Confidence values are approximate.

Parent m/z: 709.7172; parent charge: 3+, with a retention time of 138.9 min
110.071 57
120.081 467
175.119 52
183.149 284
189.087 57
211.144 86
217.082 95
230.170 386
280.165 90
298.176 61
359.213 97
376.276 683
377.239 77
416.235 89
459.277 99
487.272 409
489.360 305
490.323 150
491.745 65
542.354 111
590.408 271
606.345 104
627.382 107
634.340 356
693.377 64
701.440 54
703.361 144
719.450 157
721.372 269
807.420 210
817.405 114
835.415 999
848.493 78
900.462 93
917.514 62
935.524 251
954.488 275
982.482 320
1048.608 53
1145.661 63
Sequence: [+229.1629]-EGAFSNFPISEETIK[+229.1629] (confidence 0.99)
PTMs: a TMT 6/10/11-plex tag on the N-terminus and a TMT 6/10/11-plex tag on K15 | Chemical formula: C91[13C]8H153N19[15N]2O30 | Precursor mass error: -0.2 ppm | Matched intensity: 91% | Cleavages seen: 14 of 14 | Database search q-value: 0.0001 | Stretches of unproven order: none
Fragment ions: 835.42 b6; 376.28 y1; 120.08 imm F; 487.27 b3; 230.17 whole tag; 634.34 b4; 982.48 b7; 489.36 y2; 183.15 int. PI-CO; 954.49 a7; 590.41 y3; 721.37 b5; 935.52 y6; 807.42 a6; 719.45 y4; 703.36 b5-H2O; 817.41 b6-H2O; 606.35 a4; 459.28 a3; 359.21 b1; 217.08 int. SE; 280.17 int. PIS-H2O; 416.24 b2; 211.14 int. PI; 848.49 y5; 693.38 a5; 1145.66 y8; 917.51 y6-H2O; 298.18 int. PIS; 189.09 int. SE-CO; 701.44 y4-H2O; 1048.61 y7

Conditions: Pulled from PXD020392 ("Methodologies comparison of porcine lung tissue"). Sample source (organism): Sus scrofa domesticus. Sample details: material: lung tissue; tmt mix: control and hydrogen sulfide inhalation lung samples; fraction: fraction 4. The proteins had been digested by trypsin. Recorded with HCD fragmentation (instrument: Orbitrap Fusion Lumos).